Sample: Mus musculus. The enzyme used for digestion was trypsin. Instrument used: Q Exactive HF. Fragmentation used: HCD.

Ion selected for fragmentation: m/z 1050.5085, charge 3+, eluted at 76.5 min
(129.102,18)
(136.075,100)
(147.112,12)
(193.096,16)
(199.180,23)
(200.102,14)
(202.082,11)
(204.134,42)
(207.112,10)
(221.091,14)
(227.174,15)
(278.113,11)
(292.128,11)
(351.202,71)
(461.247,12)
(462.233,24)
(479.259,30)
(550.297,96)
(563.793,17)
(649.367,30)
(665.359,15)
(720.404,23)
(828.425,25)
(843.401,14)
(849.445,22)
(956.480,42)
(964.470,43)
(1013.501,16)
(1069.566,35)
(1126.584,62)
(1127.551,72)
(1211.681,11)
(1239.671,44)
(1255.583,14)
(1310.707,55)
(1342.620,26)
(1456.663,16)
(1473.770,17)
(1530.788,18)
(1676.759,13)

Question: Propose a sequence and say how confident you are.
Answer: LLAETHYQLGLAYGYNSQYDEAVAQFGK (very high)

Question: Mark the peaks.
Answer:
m/z 129.10: y1-H2O+
m/z 136.08: imm Y
m/z 147.11: y1+
m/z 193.10: int. YG-CO
m/z 199.18: a2+
m/z 200.10: int. AQ
m/z 202.08: int. NS
m/z 204.13: y2+
m/z 221.09: int. YG
m/z 227.17: b2+
m/z 278.11: int. YN
m/z 292.13: int. YQ
m/z 351.20: y3+
m/z 461.25: y4-H2O+
m/z 462.23: y4-NH3+
m/z 479.26: y4+
m/z 550.30: y5+
m/z 563.79: b10++
m/z 649.37: y6+
m/z 665.36: b6+
m/z 720.40: y7+
m/z 828.43: b7+
m/z 849.45: y8+
m/z 956.48: b8+
m/z 964.47: y9+
m/z 1069.57: b9+
m/z 1126.58: b10+
m/z 1211.68: a11+
m/z 1239.67: b11+
m/z 1255.58: y11+
m/z 1310.71: b12+
m/z 1342.62: y12+
m/z 1456.66: y13+
m/z 1473.77: b13+
m/z 1530.79: b14+
m/z 1676.76: y15+

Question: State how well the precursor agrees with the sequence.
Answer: By calculation the m/z is 1050.5120, which means an error of -3.3 ppm.

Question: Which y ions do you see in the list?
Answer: y1, y2, y3, y4, y5, y6, y7, y8, y9, y11, y12, y13 and y15.

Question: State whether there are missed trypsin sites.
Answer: No site was missed.